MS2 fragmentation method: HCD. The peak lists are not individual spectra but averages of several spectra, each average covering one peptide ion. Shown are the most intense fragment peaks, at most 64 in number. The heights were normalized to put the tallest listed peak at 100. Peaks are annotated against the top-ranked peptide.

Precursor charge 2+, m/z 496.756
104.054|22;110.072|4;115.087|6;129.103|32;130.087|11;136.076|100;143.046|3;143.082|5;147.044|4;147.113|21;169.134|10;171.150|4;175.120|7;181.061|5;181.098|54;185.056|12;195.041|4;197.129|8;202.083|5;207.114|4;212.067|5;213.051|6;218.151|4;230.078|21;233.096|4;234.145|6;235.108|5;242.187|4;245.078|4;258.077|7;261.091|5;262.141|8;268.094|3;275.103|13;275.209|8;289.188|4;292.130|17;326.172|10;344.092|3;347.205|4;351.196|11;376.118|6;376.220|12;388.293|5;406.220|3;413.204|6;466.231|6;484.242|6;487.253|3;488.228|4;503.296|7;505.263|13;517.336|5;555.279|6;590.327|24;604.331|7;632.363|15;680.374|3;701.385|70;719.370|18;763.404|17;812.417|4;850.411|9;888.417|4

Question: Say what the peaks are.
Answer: 136.076 is imm(Y) | 701.385 is y7 | 129.103 is y1-H2O | 147.113 is y1 | 292.130 is b2 | 505.263 is y5 | 275.103 is b2-NH3 | 376.220 is y4 | 130.087 is y1-NH3 | 351.196 is y7++ | 169.134 is internal PV-CO | 326.172 is internal PVE | 197.129 is internal PV | 604.331 is y6 | 484.242 is internal PVESA | 555.279 is internal PVESAA | 413.204 is internal PVES | 115.087 is internal AA-CO | 143.082 is internal AA | 218.151 is y2 | 289.188 is y3 | 812.417 is y8-NH3 | 406.220 is y8-H2O++ | 487.253 is y5-H2O

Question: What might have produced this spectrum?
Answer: YQPVESAAK
P(correct): 99%

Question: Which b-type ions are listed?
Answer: b2.

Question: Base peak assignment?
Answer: Peak m/z 136.076 -> imm(Y): the immonium ion of tyrosine.

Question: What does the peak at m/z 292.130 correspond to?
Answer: The ion at m/z 292.130 is b2, corresponding to the first 2 residues (YQ), charge 1+.

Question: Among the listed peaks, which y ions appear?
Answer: y1, y2, y3, y4, y5, y6 and y7.